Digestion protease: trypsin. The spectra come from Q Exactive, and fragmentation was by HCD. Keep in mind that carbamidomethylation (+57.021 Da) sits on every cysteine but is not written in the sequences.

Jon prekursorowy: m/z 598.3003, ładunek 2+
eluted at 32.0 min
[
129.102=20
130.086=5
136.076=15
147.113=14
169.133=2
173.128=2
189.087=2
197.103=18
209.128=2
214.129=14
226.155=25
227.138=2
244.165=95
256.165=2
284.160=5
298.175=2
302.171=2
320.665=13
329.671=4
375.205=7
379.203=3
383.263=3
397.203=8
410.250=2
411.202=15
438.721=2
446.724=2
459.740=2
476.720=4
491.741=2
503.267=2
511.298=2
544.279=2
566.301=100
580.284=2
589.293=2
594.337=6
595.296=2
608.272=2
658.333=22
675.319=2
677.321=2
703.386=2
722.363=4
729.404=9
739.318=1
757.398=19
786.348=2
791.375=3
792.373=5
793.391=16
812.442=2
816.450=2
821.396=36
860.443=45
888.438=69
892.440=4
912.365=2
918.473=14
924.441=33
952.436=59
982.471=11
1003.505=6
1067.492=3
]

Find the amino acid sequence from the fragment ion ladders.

The 2+ precursor ion, m/z 598.3003, has neutral mass 1194.586 Da.

The y ions, taken from the C-terminus, build up from water plus a proton (19.018):
y1 147.113: +128.095 = K
y2 244.165: +97.052 = P
y3 375.205: +131.040 = M
y ion 786.348: +411.143 = an open gap
y ion 982.471: +196.123 = a gap consistent with P + V
From the final y ion to the whole peptide (MH+): 213.12 = a gap consistent with G + R, or N + V

From a start of one proton (1.007), the b ions read from the N-terminal end:
b2 214.129: +213.122 = a gap consistent with G + R, or N + V
b4 410.250: +196.121 = a gap consistent with P + V
b5 511.298: +101.048 = T
b6 658.333: +147.035 = M(+15.99)
b7 821.396: +163.063 = Y
b8 952.436: +131.040 = M
Step from the final b ion to the whole peptide (MH+ - H2O): 225.15 = a gap consistent with K + P

Combined: [213.122][196.121]TM(+15.99)YMPK. These steps give only the mass of each gap.

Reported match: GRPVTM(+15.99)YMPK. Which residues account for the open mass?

GR weighs 213.123, for the gap of 213.122.
PV weighs 196.121, for the gap of 196.121.
Total: 1194.589 Da calculated, 1194.586 Da from the precursor.

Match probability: 99%
Ions assigned: y1+ +K at 147.113; y2+ +P at 244.165; y3+ +M at 375.205; y6+ +TM(+15.99)Y at 786.348; y8+ +PV at 982.471; y8++ at 491.741; b2+ +GR at 214.129; b4+ +PV at 410.250; b5+ +T at 511.298; b6+ +M(+15.99) at 658.333; b6++ at 329.671; b7+ +Y at 821.396; b7++ at 411.202; b8+ +M at 952.436; b8++ at 476.720; y1-H2O+ at 129.102; y1-NH3+ at 130.086; y2-H2O+ at 226.155; y2-NH3+ at 227.138; y8-CH4SO+ at 918.473; y8-CH4SO++ at 459.740; b2-NH3+ at 197.103; b6-CH4SO+ at 594.337; b6-H2O++ at 320.665; b7-CH4SO+ at 757.398; b8-CH4SO+ at 888.438; a8+ at 924.441; prec-CH4SO++ at 566.301; prec-H2O++ at 589.293; int PVT at 298.175; int PVTM(+15.99)Y at 608.272; int PVTM(+15.99)YM at 739.318; Imm-Y at 136.076